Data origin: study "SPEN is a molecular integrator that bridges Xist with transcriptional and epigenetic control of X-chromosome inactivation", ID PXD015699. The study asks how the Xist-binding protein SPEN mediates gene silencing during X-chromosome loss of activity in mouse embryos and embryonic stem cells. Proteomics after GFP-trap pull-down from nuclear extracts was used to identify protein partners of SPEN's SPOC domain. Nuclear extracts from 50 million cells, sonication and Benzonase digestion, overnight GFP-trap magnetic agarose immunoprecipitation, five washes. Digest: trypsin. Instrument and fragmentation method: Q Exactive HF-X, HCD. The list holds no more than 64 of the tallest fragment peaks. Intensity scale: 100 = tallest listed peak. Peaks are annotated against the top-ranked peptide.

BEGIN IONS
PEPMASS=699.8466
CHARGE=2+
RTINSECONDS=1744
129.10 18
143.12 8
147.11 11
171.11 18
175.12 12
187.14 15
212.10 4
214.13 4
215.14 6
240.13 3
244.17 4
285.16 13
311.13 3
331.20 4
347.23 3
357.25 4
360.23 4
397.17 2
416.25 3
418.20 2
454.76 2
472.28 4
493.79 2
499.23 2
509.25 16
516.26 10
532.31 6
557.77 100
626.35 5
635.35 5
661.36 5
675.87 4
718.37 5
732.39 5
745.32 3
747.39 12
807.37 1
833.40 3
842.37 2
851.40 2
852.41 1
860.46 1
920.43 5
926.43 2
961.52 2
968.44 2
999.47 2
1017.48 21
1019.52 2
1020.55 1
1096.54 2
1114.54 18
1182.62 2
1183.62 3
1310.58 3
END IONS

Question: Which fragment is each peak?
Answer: 129.10 is y1-H2O | 143.12 is a2 | 147.11 is y1 | 171.11 is b2 | 212.10 is int(NP) | 285.16 is b3 | 347.23 is y3 | 397.17 is int(PPSD) | 509.25 is y10²⁺ | 532.31 is y5 | 557.77 is y11²⁺ | 718.37 is y7 | 833.40 is y8 | 920.43 is y9 | 999.47 is y10-H2O | 1017.48 is y10 | 1096.54 is y11-H2O | 1114.54 is y11

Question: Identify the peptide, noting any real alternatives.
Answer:
#1 VANPPSDADGQSLK (near certain, 99%)

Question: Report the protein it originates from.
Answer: MAX gene-associated protein (Mga, A2AWL7), residues 2934 to 2947.

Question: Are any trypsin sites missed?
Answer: Zero.

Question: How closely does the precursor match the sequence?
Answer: The theoretical m/z is 699.8466, which gives an error of 0.0 ppm.

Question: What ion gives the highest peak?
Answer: m/z 557.77, ion y11²⁺, the last 11 residues (PPSDADGQSLK), charge 2+.